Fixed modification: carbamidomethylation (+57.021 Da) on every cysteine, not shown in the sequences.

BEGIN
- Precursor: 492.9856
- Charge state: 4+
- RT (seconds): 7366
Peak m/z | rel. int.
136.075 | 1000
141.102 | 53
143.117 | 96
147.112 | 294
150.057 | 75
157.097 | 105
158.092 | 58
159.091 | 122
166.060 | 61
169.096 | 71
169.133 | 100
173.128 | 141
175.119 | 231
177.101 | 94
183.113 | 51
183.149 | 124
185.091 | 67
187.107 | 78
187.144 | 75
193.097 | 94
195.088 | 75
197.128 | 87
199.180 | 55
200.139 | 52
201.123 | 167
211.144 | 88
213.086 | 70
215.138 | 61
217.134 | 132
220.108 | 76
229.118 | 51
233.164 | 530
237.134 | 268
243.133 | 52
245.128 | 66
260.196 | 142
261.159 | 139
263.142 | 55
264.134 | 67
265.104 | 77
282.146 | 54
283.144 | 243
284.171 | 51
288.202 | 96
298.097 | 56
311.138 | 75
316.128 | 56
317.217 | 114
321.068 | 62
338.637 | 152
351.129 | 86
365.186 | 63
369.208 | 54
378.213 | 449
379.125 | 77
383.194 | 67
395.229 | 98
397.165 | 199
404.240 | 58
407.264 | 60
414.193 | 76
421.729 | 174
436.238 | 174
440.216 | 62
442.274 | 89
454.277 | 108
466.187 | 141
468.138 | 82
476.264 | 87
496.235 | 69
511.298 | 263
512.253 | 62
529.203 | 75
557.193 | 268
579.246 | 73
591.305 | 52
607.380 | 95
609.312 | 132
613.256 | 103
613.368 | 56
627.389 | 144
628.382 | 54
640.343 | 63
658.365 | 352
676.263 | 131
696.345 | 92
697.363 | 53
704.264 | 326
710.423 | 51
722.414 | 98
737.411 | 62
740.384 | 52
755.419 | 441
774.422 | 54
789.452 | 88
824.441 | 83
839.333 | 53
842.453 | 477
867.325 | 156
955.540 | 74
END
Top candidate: VHCCFYFISPFGHGLK
P(correct): 0.99
Mods: only the fixed ones; Formula: C93H129N23O21S2; Error: -2.1 ppm; Share of listed intensity explained: 59%; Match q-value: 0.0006; Organism: Mus musculus
Assignments: 136.075 is imm. Y | 147.112 is y1 | 157.097 is int SP-CO | 173.128 is int IS-CO | 183.113 is int IS-H2O | 185.091 is int SP | 195.088 is int GH | 201.123 is int IS | 217.134 is int PF-CO | 233.164 is int FI-CO | 237.134 is b2 | 245.128 is int PF | 260.196 is y2 | 261.159 is int FI | 283.144 is int FY-CO | 298.097 is int HC | 311.138 is int FY | 317.217 is y3 | 321.068 is int CC | 378.213 is y7^2 | 397.165 is b3 | 421.729 is y8^2 | 454.277 is y4 | 468.138 is int CCF | 511.298 is y5 | 529.203 is a4 | 557.193 is b4 | 609.312 is int PFGHGL | 658.365 is y6 | 704.264 is b5 | 755.419 is y7 | 824.441 is y8-H2O | 839.333 is a6 | 842.453 is y8 | 867.325 is b6 | 955.540 is y9

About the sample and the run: Species sampled: Mus musculus. Sample details: genotype: wild type. Proteins were cut into peptides with trypsin. Mass spectrometer: Q Exactive Plus. Fragmentation method: HCD.